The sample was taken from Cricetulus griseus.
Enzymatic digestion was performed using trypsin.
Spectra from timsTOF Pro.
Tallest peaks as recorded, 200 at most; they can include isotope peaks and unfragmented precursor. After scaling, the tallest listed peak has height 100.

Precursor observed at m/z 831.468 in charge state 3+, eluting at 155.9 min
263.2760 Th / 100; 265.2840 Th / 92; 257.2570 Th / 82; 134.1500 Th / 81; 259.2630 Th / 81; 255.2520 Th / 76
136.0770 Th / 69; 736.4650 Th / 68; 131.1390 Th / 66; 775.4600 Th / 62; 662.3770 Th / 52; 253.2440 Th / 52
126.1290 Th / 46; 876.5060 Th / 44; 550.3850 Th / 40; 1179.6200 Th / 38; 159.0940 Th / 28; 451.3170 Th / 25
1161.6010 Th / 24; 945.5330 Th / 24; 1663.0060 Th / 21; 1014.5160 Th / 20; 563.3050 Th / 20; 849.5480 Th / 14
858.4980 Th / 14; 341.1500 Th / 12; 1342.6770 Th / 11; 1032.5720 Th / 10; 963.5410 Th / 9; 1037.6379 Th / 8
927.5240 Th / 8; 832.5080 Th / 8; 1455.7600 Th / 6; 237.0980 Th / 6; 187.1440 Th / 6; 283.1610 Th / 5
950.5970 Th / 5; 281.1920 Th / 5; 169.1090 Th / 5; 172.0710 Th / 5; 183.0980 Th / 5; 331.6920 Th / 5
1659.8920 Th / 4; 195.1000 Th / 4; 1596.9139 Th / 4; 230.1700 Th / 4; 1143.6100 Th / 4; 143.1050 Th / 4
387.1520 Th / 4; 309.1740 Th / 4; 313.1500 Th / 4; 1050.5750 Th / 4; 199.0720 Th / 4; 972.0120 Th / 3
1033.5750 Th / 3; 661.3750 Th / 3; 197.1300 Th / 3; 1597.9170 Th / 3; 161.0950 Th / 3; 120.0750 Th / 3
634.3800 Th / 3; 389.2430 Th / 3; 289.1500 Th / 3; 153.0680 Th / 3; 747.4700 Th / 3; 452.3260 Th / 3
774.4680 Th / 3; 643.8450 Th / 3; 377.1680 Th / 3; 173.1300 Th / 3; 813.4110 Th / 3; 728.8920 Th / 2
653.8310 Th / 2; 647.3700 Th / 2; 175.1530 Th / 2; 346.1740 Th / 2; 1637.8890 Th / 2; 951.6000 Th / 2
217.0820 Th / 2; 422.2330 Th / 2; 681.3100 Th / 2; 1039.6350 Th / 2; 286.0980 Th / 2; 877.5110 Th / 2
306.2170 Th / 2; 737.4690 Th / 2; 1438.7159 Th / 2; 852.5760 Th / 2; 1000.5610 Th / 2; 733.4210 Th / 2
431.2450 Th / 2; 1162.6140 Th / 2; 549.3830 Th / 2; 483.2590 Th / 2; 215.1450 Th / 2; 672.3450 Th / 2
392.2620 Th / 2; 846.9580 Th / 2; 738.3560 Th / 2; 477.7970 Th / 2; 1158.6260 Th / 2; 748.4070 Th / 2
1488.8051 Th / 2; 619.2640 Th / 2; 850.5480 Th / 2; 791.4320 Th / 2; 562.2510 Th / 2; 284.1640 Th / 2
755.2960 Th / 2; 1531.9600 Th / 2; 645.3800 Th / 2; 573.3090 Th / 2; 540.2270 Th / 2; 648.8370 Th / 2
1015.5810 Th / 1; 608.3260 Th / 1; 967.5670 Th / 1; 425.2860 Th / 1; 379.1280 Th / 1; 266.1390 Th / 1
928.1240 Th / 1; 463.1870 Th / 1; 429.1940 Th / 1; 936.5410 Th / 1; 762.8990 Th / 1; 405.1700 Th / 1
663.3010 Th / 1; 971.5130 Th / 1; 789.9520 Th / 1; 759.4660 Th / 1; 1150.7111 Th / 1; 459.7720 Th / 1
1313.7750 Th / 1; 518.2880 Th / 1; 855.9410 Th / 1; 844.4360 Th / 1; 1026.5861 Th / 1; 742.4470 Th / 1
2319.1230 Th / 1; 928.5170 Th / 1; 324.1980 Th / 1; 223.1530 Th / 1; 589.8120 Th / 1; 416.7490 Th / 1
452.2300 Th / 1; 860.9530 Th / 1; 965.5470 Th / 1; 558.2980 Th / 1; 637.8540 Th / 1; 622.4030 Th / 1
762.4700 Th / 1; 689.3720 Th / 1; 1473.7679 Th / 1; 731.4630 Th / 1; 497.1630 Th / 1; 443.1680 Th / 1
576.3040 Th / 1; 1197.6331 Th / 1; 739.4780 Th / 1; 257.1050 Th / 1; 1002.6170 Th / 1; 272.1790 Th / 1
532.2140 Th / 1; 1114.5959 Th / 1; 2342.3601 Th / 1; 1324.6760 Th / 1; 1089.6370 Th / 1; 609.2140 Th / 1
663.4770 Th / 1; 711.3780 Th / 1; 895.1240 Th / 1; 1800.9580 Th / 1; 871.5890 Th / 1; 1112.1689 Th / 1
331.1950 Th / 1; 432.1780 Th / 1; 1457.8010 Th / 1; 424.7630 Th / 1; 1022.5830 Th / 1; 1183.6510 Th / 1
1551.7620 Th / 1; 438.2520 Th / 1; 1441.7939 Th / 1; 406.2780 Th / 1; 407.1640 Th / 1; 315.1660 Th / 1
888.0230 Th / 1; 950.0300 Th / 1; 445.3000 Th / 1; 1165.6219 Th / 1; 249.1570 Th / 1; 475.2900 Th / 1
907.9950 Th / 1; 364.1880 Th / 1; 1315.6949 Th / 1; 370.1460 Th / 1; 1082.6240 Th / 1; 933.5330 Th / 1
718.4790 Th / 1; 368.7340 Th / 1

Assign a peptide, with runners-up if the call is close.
{"(tmtpro)-SGNVITSSEYLSTLWVK(tmtpro)": "99%"}

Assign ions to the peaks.
134.15 [tag reporter], 136.08 [imm. Y], 736.47 [y(3)], 131.14 [tag reporter], 775.46 [b(5)], 662.38 [b(4)], 126.13 [tag reporter], 876.51 [b(6)], 550.39 [y(2)], 1179.62 [b(9)], 451.32 [y(1)], 1161.60 [b(9)-H2O], 945.53 [b(7)-H2O], 563.31 [b(3)], 849.55 [y(4)], 858.50 [b(6)-H2O], 1342.68 [b(10)], 963.54 [b(7)], 1455.76 [b(11)], 950.60 [y(5)], 172.07 [int. GN], 1050.58 [b(8)], 199.07 [int. SE-H2O], 634.38 [a(4)], 747.47 [a(5)], 346.17 [int. YLS-H2O], 951.60 [y(5) iso1], 217.08 [int. SE], 877.51 [b(6) iso1], 737.47 [y(3) iso1], 1162.61 [b(9)-H2O iso1], 850.55 [y(4) iso1], 1150.71 [y(7)], 1313.78 [y(8)], 965.55 [y(14)²⁺], 1324.68 [b(10)-H2O], 1022.58 [a(8)], 364.19 [int. YLS], 368.73 [y(3)²⁺]

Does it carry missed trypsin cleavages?
No missed sites.

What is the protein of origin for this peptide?
Nodal modulator 1 (LOC100752363, A0A3L7HFY2), residues 1055 to 1071; number of other genes with the same peptide: 1.